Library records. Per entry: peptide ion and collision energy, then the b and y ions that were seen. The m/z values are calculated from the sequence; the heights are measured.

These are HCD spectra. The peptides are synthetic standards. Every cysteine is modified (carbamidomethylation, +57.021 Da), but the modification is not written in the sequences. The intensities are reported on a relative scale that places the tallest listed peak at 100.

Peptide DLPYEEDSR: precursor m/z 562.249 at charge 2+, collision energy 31
175.119 [1] <y1+>
229.118 [5] <b2+>
262.151 [20] <y2+>
326.171 [1] <b3+>
377.178 [2] <y3+>
448.193 [100] <y7++>
506.221 [6] <y4+>
635.263 [24] <y5+>
798.326 [23] <y6+>
895.379 [33] <y7+>

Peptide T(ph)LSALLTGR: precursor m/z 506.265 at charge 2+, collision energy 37
175.119 [11] <y1+>
232.140 [10] <y2+>
295.105 [4] <b2+>
333.188 [41] <y3+>
446.272 [96] <y4+>
559.356 [100] <y5+>
630.393 [40] <y6+>
717.425 [44] <y7+>
830.509 [8] <y8+>

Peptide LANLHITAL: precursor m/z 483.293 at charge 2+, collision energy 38
132.102 [93] <y1+>
185.128 [47] <b2+>
203.139 [38] <y2+>
275.161 [5] <b5++>
299.171 [43] <b3+>
304.187 [4] <y3+>
412.255 [14] <b4+>
417.271 [1] <y4+>
549.314 [100] <b5+>
554.330 [17] <y5+>
662.398 [18] <b6+>
667.414 [1] <y6+>
763.446 [9] <b7+>
781.457 [3] <y7+>
834.483 [4] <b8+>
852.494 [5] <y8+>

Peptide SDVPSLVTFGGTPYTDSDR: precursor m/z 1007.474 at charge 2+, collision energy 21
175.119 [3] <y1+>
302.135 [4] <b3+>
377.178 [4] <y3+>
399.187 [2] <b4+>
486.219 [2] <b5+>
492.205 [3] <y4+>
593.253 [4] <y5+>
599.304 [16] <b6+>
698.372 [30] <b7+>
799.420 [12] <b8+>
853.369 [38] <y7+>
856.910 [100] <y16++>
906.444 [6] <y17++>
946.488 [13] <b9+>
954.416 [7] <y8+>
1003.509 [6] <b10+>
1011.438 [16] <y9+>
1060.531 [3] <b11+>
1068.459 [43] <y10+>
1161.579 [12] <b12+>
1215.528 [19] <y11+>
1316.575 [47] <y12+>
1415.644 [19] <y13+>
1421.695 [1] <b14+>
1528.728 [2] <y14+>
1615.760 [2] <y15+>
1712.813 [4] <y16+>

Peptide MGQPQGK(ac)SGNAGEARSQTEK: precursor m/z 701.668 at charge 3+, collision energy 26
189.069 [2] <b2+>
317.128 [15] <b3+>
542.239 [1] <b5+>
624.302 [2] <y12++>
667.818 [10] <y13++>
752.871 [3] <y14++>
769.366 [1] <b7+>
781.382 [15] <y15++>
845.411 [4] <y16++>
893.938 [100] <y17++>
986.478 [4] <y19++>

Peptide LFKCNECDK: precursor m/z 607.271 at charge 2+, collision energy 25
261.160 [11] <b2+>
477.194 [100] <y7++>
550.729 [56] <y8++>
825.287 [56] <y6+>
953.382 [44] <y7+>

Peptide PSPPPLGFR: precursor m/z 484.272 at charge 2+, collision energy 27
185.092 [7] <b2+>
343.703 [17] <y6++>
392.229 [100] <y7++>
435.745 [2] <y8++>
589.346 [8] <y5+>
686.398 [12] <y6+>
783.451 [15] <y7+>
870.483 [4] <y8+>

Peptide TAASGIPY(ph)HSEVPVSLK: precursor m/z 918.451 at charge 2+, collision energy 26
147.113 [4] <y1+>
173.092 [3] <b2+>
244.129 [3] <b3+>
260.197 [4] <y2+>
331.161 [2] <b4+>
347.229 [13] <y3+>
388.183 [18] <b5+>
501.267 [30] <b6+>
543.350 [45] <y5+>
642.419 [6] <y6+>
668.321 [79] <y11++>
724.863 [9] <y12++>
745.340 [3] <b14++>
753.374 [13] <y13++>
771.461 [2] <y7+>
788.856 [2] <b15++>
796.890 [21] <y14++>
832.408 [20] <y15++>
858.493 [7] <y8+>
867.927 [3] <y16++>
978.408 [4] <b9+>
995.552 [6] <y9+>
1194.483 [5] <b11+>
1238.582 [2] <y10+>
1293.551 [29] <b12+>
1335.634 [100] <y11+>
1448.719 [2] <y12+>
1489.672 [7] <b14+>
1505.740 [3] <y13+>
1592.772 [1] <y14+>

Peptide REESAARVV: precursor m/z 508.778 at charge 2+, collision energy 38
118.086 [18] <y1+>
217.155 [18] <y2+>
286.151 [8] <b2+>
400.704 [100] <b7++>
415.194 [16] <b3+>
450.238 [12] <b8++>
502.226 [18] <b4+>
515.330 [9] <y5+>
573.263 [58] <b5+>
602.362 [42] <y6+>
644.300 [52] <b6+>
731.405 [36] <y7+>
860.447 [51] <y8+>

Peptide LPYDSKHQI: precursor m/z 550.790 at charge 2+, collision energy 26
132.102 [5] <y1+>
211.144 [7] <b2+>
260.160 [6] <y2+>
397.219 [5] <y3+>
445.722 [8] <y7++>
485.243 [14] <b8++>
489.234 [4] <b4+>
494.248 [100] <y8++>
612.346 [6] <y5+>
704.361 [4] <b6+>
727.373 [7] <y6+>
890.437 [20] <y7+>
987.489 [6] <y8+>

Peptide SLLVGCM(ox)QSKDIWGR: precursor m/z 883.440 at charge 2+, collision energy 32
175.119 [19] <y1+>
201.123 [81] <b2+>
232.140 [22] <y2+>
314.207 [100] <b3+>
413.276 [9] <b4+>
418.220 [35] <y3+>
470.297 [2] <b5+>
531.304 [48] <y4+>
568.779 [2] <y9++>
630.328 [2] <b6+>
646.331 [22] <y5+>
648.795 [13] <y10++>
677.306 [54] <y11++>
726.840 [48] <y12++>
774.426 [13] <y6+>
777.363 [2] <b7+>
783.382 [41] <y13++>
839.924 [2] <y14++>
861.458 [24] <y7+>
989.516 [20] <y8+>
1136.552 [11] <y9+>
1235.576 [7] <b11+>
1296.582 [7] <y10+>
1348.660 [6] <b12+>
1353.604 [46] <y11+>
1452.672 [11] <y12+>

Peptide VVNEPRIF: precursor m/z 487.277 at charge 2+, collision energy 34
166.086 [2] <y1+>
199.144 [17] <b2+>
313.187 [5] <b3+>
435.271 [2] <y3+>
532.324 [76] <y4+>
661.367 [10] <y5+>
775.410 [100] <y6+>
874.478 [15] <y7+>